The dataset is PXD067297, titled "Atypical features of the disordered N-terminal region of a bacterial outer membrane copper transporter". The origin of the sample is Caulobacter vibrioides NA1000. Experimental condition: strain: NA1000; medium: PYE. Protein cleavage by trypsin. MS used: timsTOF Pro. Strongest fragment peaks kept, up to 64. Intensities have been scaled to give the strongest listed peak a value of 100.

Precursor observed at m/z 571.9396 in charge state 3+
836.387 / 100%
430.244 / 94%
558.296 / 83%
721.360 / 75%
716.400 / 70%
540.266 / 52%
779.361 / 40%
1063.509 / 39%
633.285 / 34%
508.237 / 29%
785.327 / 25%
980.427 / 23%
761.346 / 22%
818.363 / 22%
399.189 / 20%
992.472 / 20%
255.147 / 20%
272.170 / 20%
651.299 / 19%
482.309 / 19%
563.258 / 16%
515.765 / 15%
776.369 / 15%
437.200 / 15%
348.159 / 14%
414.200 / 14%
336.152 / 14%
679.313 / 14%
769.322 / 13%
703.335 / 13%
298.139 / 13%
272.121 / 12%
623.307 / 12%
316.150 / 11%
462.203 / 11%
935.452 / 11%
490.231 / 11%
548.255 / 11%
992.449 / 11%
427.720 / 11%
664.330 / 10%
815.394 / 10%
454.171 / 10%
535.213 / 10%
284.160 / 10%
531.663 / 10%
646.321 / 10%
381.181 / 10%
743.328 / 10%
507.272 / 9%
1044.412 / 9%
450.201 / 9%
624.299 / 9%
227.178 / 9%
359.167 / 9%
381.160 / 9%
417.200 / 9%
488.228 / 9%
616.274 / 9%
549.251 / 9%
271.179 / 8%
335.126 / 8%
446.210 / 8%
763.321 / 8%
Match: DVTTYAAGVDYQASPR, 99%
Theoretical neutral mass: 1712.8006 Da
Error: -2.1 ppm
Intensity explained: 54%
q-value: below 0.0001
Protein match: Long-chain fatty acid transport protein (CCNA_02179, A0A0H3CA13)
Location: 325-340
Precursor neutral mass: 1712.797 Da
What each peak is:
836.387 / 100% y7
430.244 / 94% y4
558.296 / 83% y5
721.360 / 75% y6
716.400 / 70% ?
540.266 / 52% ?
779.361 / 40% b8
1063.509 / 39% y10
633.285 / 34% b6-H2O
508.237 / 29% ?
785.327 / 25% ?
980.427 / 23% ?
761.346 / 22% b8-H2O
818.363 / 22% y7-H2O
399.189 / 20% b4-H2O
992.472 / 20% y9
255.147 / 20% y2-NH3
272.170 / 20% y2
651.299 / 19% b6
482.309 / 19% ?
563.258 / 16% ?
515.765 / 15% ?
776.369 / 15% ?
437.200 / 15% int(TTYA)
348.159 / 14% ?
414.200 / 14% ?
336.152 / 14% int(TYA)
679.313 / 14% ?
769.322 / 13% ?
703.335 / 13% ?
298.139 / 13% b3-H2O
272.121 / 12% int(GVD)
623.307 / 12% ?
316.150 / 11% b3
462.203 / 11% ?
935.452 / 11% y8
490.231 / 11% ?
548.255 / 11% ?
992.449 / 11% ?
427.720 / 11% ?
664.330 / 10% ?
815.394 / 10% ?
454.171 / 10% ?
535.213 / 10% ?
284.160 / 10% ?
531.663 / 10% ?
646.321 / 10% ?
381.181 / 10% ?
743.328 / 10% ?
507.272 / 9% ?
1044.412 / 9% ?
450.201 / 9% ?
624.299 / 9% ?
227.178 / 9% ?
359.167 / 9% ?
381.160 / 9% ?
417.200 / 9% b4
488.228 / 9% y9-NH3++
616.274 / 9% ?
549.251 / 9% ?
271.179 / 8% ?
335.126 / 8% ?
446.210 / 8% ?
763.321 / 8% ?